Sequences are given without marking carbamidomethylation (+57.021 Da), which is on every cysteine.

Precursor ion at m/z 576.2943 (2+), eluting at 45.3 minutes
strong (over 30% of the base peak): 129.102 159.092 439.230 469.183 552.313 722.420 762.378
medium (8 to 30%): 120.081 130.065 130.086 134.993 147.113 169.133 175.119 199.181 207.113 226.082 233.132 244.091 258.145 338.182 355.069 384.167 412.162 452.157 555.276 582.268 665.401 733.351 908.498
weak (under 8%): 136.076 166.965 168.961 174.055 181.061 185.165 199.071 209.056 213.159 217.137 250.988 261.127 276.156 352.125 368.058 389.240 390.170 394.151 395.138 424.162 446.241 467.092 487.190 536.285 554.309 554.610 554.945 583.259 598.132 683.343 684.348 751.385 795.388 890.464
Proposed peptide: ENWGLITYR
Estimated probability: 0.99
Mods: none
Formula: C53H78N14O15
Calculated mass: 1150.5771 Da
Precursor error: -2.7 ppm
Intensity explained: 53%
Cleavages seen: 7 of 8
Order not shown by the fragments: E1-N2
Matched peaks:
| m/z | ion |
|---|---|
| 136.076 | imm Y |
| 159.092 | imm W |
| 175.119 | y1 |
| 226.082 | b2-H2O |
| 244.091 | b2 |
| 338.182 | y2 |
| 412.162 | b3-H2O |
| 439.230 | y3 |
| 446.241 | y7-NH3++ |
| 469.183 | b4-H2O |
| 487.190 | b4 |
| 552.313 | y4 |
| 582.268 | b5-H2O |
| 665.401 | y5 |
| 722.420 | y6 |
| 908.498 | y7 |

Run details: The material is from Homo sapiens. For these spectra the fragmentation method was HCD.